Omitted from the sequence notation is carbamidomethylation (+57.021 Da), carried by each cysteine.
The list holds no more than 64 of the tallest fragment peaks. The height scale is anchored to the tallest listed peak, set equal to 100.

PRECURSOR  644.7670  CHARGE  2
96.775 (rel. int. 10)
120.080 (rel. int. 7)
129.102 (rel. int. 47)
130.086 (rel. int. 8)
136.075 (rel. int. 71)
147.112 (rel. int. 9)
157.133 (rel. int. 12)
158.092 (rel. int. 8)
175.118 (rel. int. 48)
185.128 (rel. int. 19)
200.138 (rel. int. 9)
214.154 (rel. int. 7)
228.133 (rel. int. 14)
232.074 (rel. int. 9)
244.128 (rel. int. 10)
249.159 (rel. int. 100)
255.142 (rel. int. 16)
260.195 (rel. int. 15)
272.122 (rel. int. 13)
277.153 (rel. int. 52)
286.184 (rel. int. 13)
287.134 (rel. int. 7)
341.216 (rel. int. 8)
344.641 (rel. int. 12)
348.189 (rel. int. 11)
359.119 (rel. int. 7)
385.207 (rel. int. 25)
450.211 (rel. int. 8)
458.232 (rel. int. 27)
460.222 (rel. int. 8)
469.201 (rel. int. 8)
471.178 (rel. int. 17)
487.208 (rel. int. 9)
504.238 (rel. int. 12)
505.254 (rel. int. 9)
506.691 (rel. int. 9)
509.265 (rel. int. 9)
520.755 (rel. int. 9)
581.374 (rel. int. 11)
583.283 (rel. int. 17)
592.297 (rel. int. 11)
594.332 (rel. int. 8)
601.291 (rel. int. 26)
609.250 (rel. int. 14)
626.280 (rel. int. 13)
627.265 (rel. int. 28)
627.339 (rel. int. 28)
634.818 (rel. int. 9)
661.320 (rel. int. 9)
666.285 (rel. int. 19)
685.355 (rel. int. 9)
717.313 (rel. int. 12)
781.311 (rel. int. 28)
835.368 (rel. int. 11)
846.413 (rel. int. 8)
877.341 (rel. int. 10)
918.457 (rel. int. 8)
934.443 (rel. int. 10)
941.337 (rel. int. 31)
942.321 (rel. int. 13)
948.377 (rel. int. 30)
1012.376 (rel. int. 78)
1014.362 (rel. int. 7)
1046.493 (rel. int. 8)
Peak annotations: 175.118: y1, 450.211: y3, 666.285: y5, 781.311: y6, 941.337: y7, 471.178: y7²⁺, 1012.376: y8, 506.691: y8²⁺, 277.153: b2, 348.189: b3, 158.092: y1-NH3, 717.313: y6-CH4SO, 877.341: y7-CH4SO, 948.377: y8-CH4SO, 249.159: a2, 157.133: int(LA-CO), 185.128: int(LA), 232.074: int(AC), 136.075: immonium Y
Proposed peptide: YLACDSEM[+15.9949]QR
P(correct): 0.99
Next best: none in contention
Precursor error: -2.3 ppm | Bonds covered: 6 of 9 | Measured neutral mass: 1287.519 Da

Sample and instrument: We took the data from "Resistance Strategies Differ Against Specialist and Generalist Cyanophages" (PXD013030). The sample: organism: Synechococcus; treatment: cyanophage infection. Proteolysis: trypsin. Data were collected with HCD fragmentation on Q Exactive.